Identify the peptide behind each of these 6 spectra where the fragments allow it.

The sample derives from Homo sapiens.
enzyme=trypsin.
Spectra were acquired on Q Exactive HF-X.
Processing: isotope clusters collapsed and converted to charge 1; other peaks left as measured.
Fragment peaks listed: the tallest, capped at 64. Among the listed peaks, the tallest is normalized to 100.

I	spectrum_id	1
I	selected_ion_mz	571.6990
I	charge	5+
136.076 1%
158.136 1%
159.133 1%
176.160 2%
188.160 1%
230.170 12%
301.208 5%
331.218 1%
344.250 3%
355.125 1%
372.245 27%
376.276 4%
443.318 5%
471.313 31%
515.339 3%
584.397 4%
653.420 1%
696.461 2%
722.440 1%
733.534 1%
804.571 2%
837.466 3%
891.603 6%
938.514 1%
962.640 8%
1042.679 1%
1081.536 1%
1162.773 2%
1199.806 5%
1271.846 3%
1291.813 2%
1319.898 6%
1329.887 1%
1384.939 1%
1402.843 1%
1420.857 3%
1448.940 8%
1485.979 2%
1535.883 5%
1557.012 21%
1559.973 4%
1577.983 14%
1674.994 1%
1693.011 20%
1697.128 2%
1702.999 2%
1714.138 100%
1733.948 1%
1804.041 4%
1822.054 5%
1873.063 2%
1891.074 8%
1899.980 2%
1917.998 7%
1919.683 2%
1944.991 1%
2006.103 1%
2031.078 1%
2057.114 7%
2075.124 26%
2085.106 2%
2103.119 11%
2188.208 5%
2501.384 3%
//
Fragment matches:
230.170,tag ion
301.208,b1
344.250,a2
372.245,b2
376.276,y1
443.318,a3
471.313,b3
584.397,b4
653.420,b5-98
733.534,y2
804.571,y3
891.603,y4
962.640,y5
1319.898,y6
1448.940,y7
1559.973,y8-18
1577.983,y8
1674.994,y9-18
1693.011,y9
1804.041,y10-18
1822.054,y10
1891.074,y11-98
2006.103,y12-98
Likeliest peptide: (+229.16)-AAVLS(+79.97)DS(+79.97)EDEEK(+229.16)ASAK(+229.16)K(+229.16)
Chance of being right: 0.99
Also possible: none found
Molecular formula: C105[13C]16H206N24[15N]4O45P2 | Calculated monoisotopic mass: 2853.4585 Da | Explained intensity: 43% | Protein's organism: Homo sapiens | Stretches of unproven order: S5-S7

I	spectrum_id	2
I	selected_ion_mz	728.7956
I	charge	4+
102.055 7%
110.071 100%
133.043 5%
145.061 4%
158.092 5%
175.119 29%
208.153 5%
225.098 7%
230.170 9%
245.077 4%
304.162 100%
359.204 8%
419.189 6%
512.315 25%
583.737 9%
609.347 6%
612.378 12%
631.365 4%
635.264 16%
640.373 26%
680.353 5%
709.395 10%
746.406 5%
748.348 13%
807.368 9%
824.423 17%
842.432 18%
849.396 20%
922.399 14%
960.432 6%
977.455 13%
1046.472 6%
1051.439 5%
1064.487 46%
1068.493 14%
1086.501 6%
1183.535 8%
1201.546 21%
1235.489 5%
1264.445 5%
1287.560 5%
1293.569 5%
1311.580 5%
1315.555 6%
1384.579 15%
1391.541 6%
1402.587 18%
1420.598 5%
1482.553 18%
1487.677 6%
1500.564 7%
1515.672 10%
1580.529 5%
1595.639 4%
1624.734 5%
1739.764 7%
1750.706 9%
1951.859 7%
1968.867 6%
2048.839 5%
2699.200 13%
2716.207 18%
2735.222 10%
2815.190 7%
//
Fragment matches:
102.055,imm E
110.071,imm H
133.043,imm C(cam)
158.092,y1-17
175.119,y1
225.098,int. HS
230.170,tag ion
245.077,int. DE
304.162,y2
419.189,y3
512.315,b3-98
583.737,b8-98^2+
635.264,y5
640.373,b4-98
748.348,y6
807.368,b5-98
849.396,y7
922.399,b6-98
960.432,y8-17
977.455,y8
1046.472,y9-18
1051.439,b7-98
1064.487,y9
1183.535,y10-18
1201.546,y10
1264.445,b8
1500.564,b11-98
1580.529,b11-18
1750.706,b13-98
Likeliest peptide: (+229.16)-RGS(+79.97)QS(+79.97)DEDSC(+57.02)SLHSQTLSEDER
Chance of being right: 0.90
Also possible: (+229.16)-RGS(+79.97)QSDEDS(+79.97)C(+57.02)SLHSQTLSEDER, 0.05
The peaks do not settle the modification site.
Molecular formula: C104[13C]4H177N34[15N]O53P2S | Calculated monoisotopic mass: 2911.1531 Da | Explained intensity: 64% | Protein's organism: Homo sapiens | Stretches of unproven order: R1-D8, S9-L12, S18-E19

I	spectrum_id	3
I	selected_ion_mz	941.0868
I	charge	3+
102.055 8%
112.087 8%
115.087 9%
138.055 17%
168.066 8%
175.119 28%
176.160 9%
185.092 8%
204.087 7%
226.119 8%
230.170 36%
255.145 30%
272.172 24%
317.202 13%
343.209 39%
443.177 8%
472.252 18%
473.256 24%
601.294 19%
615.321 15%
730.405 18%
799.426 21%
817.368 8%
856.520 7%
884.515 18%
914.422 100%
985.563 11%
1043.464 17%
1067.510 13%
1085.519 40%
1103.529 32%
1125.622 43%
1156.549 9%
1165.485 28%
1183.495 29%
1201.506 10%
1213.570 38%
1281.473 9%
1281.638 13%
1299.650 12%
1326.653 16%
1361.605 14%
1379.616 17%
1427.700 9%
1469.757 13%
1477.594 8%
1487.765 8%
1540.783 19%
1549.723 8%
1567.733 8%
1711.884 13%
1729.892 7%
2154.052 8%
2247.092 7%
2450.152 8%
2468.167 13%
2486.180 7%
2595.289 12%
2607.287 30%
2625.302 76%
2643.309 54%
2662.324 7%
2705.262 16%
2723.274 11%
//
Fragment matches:
102.055,imm E
112.087,imm R-17
175.119,y1
185.092,int. PS
230.170,tag ion
255.145,y2-17
272.172,y2
317.202,b1
343.209,y3
443.177,int. EPSE
472.252,y4
473.256,b3-98
601.294,y5
730.405,b5-98
817.368,y7
914.422,y8
1043.464,y9
1156.549,y10
1183.495,b10-98
1213.570,y11
1281.473,b10
1326.653,y12
1427.700,y13
1477.594,b12-18
1540.783,y14
1567.733,b14-98
Likeliest peptide: (+229.16)-SSS(+79.97)TRS(+79.97)GGGDLTLGLEPSEEEAPR
Chance of being right: 0.50
Also possible: (+229.16)-SS(+79.97)STRS(+79.97)GGGDLTLGLEPSEEEAPR, 0.25; (+229.16)-SSST(+79.97)RS(+79.97)GGGDLTLGLEPSEEEAPR, 0.15
The peaks do not settle the modification site.
Protein's organism: Homo sapiens

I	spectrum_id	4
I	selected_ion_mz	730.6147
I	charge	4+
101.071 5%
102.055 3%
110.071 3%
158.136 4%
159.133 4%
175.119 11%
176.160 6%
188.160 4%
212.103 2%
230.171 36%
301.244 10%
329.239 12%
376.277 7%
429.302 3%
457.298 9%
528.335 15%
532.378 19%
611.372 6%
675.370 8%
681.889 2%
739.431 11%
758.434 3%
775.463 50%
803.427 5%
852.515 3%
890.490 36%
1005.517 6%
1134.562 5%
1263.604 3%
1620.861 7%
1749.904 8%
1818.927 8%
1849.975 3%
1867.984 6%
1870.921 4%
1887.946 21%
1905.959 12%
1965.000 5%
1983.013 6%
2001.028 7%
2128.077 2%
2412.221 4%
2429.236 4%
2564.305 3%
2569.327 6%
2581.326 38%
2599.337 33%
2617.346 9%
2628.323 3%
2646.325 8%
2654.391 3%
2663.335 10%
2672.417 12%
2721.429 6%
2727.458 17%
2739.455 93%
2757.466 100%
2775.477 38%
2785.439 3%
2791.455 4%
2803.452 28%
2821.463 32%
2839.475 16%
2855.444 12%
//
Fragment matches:
101.071,imm Q
102.055,imm E
175.119,y1
230.171,tag ion
301.244,a1
329.239,b1
429.302,a2
457.298,b2
528.335,b3
532.378,y2
611.372,b4-64
675.370,b4
739.431,b5-64
758.434,y4-17
775.463,y4
803.427,b5
852.515,b6-64
890.490,y5
1005.517,y6
1134.562,y7
1263.604,y8
1620.861,y9
1749.904,y10
1818.927,y11-98
1905.959,y12-98
Likeliest peptide: (+229.16)-VQAM(+15.99)QISS(+79.97)EK(+229.16)EEDDNEK(+229.16)R
Chance of being right: 0.65
Also possible: (+229.16)-VQAM(+15.99)QIS(+79.97)SEK(+229.16)EEDDNEK(+229.16)R, 0.30
The peaks do not settle the modification site.
Protein's organism: Homo sapiens

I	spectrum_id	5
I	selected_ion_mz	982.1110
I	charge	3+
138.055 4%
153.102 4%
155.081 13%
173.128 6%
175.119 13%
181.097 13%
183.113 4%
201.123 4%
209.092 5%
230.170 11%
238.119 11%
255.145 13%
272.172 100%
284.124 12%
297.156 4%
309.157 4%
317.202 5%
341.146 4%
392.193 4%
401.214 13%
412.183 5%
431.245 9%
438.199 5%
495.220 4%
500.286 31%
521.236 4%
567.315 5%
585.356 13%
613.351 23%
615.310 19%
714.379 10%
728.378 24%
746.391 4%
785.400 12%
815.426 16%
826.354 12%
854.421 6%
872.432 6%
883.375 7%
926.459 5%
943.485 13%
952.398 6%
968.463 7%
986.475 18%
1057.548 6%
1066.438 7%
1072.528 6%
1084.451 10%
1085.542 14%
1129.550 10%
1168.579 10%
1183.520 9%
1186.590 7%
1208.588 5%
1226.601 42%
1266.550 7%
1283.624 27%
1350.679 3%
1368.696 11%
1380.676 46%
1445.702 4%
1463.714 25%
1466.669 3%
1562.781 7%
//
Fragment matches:
155.081,int. PG
173.128,int. VT-28
175.119,y1
183.113,int. VT-18
201.123,int. VT
230.170,tag ion
255.145,y2-17
272.172,y2
284.124,int. PGE
309.157,int. PGPG
317.202,b1
341.146,int. GPGE
401.214,y3
412.183,int. PGEQ
431.245,b2
438.199,int. PGPGE
500.286,y4
613.351,b4-98
615.310,y5
714.379,y6
728.378,b5-98
785.400,b6-98
815.426,y7
826.354,b5
872.432,b7-98
883.375,b6
926.459,y8-17
943.485,y8
952.398,b7-18
986.475,b8-98
1066.438,b8-18
1072.528,y9
1084.451,b8
1085.542,b9-98
1129.550,y10
1183.520,b9
1186.590,b10-98
1208.588,y11-18
1226.601,y11
1266.550,b10-18
1283.624,y12
1380.676,y13
1463.714,y14-98
1466.669,b12-98
1562.781,y15-98
Likeliest peptide: (+229.16)-SNS(+79.97)IDGSNVTVT(+79.97)PGPGEQTVDVEPR
Chance of being right: 0.99
Also possible: none found
Molecular formula: C113[13C]4H193N32[15N]O51P2 | Calculated monoisotopic mass: 2943.3103 Da | Explained intensity: 84% | Protein's organism: Homo sapiens | Stretches of unproven order: S3-D5, S7-N8, T10-T12

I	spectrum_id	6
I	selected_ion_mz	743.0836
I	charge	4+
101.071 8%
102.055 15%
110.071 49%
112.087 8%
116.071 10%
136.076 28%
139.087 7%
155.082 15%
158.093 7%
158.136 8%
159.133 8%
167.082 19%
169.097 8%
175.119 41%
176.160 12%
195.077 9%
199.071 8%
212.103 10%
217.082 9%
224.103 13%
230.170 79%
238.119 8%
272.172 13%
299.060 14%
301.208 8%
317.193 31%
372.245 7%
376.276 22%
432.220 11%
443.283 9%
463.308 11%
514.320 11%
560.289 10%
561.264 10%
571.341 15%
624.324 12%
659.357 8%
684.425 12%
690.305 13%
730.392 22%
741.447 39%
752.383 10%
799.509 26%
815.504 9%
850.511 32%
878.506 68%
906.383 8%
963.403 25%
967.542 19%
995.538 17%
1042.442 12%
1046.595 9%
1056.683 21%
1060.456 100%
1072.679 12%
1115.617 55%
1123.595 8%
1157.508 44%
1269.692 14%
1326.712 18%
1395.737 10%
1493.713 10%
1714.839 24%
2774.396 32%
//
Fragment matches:
102.055,imm E
110.071,imm H
112.087,imm R-17
155.082,int. PG
158.093,y1-17
169.097,int. PA
175.119,y1
199.071,int. SE-18
212.103,int. PGG
217.082,int. SE
230.170,tag ion
301.208,b1
317.193,y3
372.245,b2
432.220,y4
443.283,b3
514.320,b4
561.264,y5
571.341,b5
684.425,b6
690.305,y6
741.447,b7
850.511,a8
878.506,b8
906.383,y8
963.403,y9
1042.442,y10-18
1046.595,b10
1060.456,y10
1115.617,b11-98
1157.508,y11
1269.692,b13-98
1326.712,b14-98
1493.713,b15-18
1714.839,b18-98
Likeliest peptide: (+229.16)-AAAAGLGHPAS(+79.97)PGGSEDGPPGSEEEDAAR
Chance of being right: 0.95
Also possible: none found
Molecular formula: C116[13C]4H187N35[15N]O50P | Calculated monoisotopic mass: 2968.3039 Da | Explained intensity: 67% | Protein's organism: Homo sapiens | Stretches of unproven order: P9-A10, S11-G18, S22-E23